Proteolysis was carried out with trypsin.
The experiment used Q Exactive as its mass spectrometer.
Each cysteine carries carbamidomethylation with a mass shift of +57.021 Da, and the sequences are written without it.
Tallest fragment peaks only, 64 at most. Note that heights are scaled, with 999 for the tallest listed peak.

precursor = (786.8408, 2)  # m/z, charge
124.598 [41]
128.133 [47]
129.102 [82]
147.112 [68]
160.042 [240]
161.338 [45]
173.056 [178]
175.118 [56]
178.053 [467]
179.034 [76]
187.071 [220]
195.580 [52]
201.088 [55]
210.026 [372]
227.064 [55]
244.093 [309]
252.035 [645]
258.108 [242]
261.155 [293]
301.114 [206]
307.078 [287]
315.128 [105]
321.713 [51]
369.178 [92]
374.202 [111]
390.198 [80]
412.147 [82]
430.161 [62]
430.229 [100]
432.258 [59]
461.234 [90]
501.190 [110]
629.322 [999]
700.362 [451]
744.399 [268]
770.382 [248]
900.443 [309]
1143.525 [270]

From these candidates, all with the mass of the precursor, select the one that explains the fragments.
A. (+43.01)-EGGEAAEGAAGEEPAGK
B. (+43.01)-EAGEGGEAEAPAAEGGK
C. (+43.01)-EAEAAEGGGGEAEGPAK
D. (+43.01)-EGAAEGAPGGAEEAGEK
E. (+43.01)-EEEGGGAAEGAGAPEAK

(+43.01)-EAGEGGEAEAPAAEGGK, option B.

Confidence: fairly confident
Ion assignments: y(1)-H2O (129.102) | y(1) (147.112) | b(1) (173.056) | int(GE) (187.071) | int(EA) (201.088) | b(2) (244.093) | int(AGE) (258.108) | y(3) (261.155) | b(3) (301.114) | int(AGEG) (315.128) | int(AEAP) (369.178) | y(4) (390.198) | b(4)-H2O (412.147) | b(4) (430.161) | y(5) (461.234) | y(7) (629.322) | y(8) (700.362) | y(10) (900.443) | y(13) (1143.525)